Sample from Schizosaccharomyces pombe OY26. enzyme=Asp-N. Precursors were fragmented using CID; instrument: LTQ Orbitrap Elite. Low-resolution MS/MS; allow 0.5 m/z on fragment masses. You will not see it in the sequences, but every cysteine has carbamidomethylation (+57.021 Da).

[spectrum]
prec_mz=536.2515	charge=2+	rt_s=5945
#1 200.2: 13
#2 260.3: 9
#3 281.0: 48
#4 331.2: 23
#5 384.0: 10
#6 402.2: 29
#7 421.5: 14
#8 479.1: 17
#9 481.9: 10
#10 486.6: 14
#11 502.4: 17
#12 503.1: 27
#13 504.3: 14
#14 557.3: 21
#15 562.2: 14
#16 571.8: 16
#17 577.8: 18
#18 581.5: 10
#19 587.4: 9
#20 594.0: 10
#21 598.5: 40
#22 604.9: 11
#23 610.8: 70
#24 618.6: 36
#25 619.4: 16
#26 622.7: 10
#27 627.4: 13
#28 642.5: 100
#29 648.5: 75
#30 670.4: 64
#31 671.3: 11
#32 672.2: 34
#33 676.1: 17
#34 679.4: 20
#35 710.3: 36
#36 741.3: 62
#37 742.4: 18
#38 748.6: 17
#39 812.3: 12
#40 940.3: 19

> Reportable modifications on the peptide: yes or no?
No modifications to list.

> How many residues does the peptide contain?
Residue count: 10.

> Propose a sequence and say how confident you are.
DDPNDLAAQI 0.99

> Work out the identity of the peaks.
331.2 [y3], 402.2 [y4], 557.3 [b5], 741.3 [b7], 742.4 [b7 iso1], 812.3 [b8], 940.3 [b9]

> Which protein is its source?
Homocysteine synthase (met17, O13326), residues 136 to 145.

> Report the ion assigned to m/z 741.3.
What appears at m/z 741.3 is b7, namely the first 7 residues (DDPNDLA), charge 1+.

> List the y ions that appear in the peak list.
y3 and y4.